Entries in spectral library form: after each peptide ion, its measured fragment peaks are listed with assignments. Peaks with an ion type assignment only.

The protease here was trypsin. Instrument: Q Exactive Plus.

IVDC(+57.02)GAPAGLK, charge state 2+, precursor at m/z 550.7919
84.0812 92 Imm-K-17
86.0968 999 Imm-L/I
129.1021 120 y1-18
130.0865 16 y1-17
133.0427 18 Imm-C(cam)
147.1124 84 y1
185.1645 665 a2
195.1480 25 b2-18
213.1595 160 b2
226.1175 25 internal-GAP
242.1496 21 internal-AGL
248.0685 24 internal-DC(+57.02)-28
276.0628 21 internal-DC(+57.02)
317.2172 68 y3
328.1874 20 b3
333.0848 58 internal-DC(+57.02)G
339.2026 56 internal-PAGL
404.1244 62 internal-DC(+57.02)GA
485.3075 379 y5
556.3440 48 y6
613.3658 210 y7
773.3960 165 y8
871.3955 22 y9-17
888.4204 490 y9
987.4871 87 y10
ID confidence: near certain

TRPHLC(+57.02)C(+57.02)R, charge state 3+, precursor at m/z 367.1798
86.0971 999 Imm-L/I
110.0720 304 Imm-H
112.0878 99 Imm-R-17
158.0928 88 y1-17
175.1195 431 y1
241.1301 96 b2-17
246.6392 101 b4^2
258.1565 89 b2
318.1246 90 y2-17
335.1494 261 y2
464.2711 100 a4
478.1578 113 y3-17
492.2696 715 b4
495.1816 986 y3
608.2628 618 y4
ID confidence: near certain